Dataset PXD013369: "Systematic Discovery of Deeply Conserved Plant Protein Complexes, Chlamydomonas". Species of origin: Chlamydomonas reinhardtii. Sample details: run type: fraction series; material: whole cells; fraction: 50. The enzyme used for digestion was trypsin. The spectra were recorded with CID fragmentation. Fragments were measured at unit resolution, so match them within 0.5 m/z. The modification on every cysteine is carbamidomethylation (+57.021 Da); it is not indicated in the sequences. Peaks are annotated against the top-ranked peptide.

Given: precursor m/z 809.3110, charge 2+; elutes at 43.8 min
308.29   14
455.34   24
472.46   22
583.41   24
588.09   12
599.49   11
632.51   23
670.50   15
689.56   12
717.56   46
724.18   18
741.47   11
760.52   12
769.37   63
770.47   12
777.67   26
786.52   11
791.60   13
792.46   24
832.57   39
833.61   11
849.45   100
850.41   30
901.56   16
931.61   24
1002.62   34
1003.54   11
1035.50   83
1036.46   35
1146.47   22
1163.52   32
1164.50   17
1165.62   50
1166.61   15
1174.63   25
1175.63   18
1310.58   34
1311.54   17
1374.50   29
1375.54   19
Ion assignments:
y4: 472.46
y5: 632.51
y6: 792.46
y7: 849.45
y8: 1035.50
y9: 1163.52
y10: 1310.58
b2: 308.29
b3: 455.34
b4: 583.41
b5: 769.37
b8: 1146.47
b10: 1374.50
a5: 741.47
b5 13C: 770.47
y7 13C: 850.41
y8 13C: 1036.46
y9 13C: 1164.50
y10 13C: 1311.54
b10 13C: 1375.54
Candidate: M[Oxidation]CFQWGCCPMPK (99%)
Molecular formula: C68H100N18O18S5; Theoretical neutral mass: 1616.6067 Da; Precursor error: +0.5 ppm; Explained intensity: 60%; Cleavages seen: 8 of 11; Source protein: Uncharacterized protein (CHLRE_09g407700v5, A0A2K3DFE4); Protein positions: 411-422; Neutral mass: 1616.607 Da; Termini: one end was not made by the enzyme; Order not fixed by the main ion series: M1-C2, P9-M10, P11-K12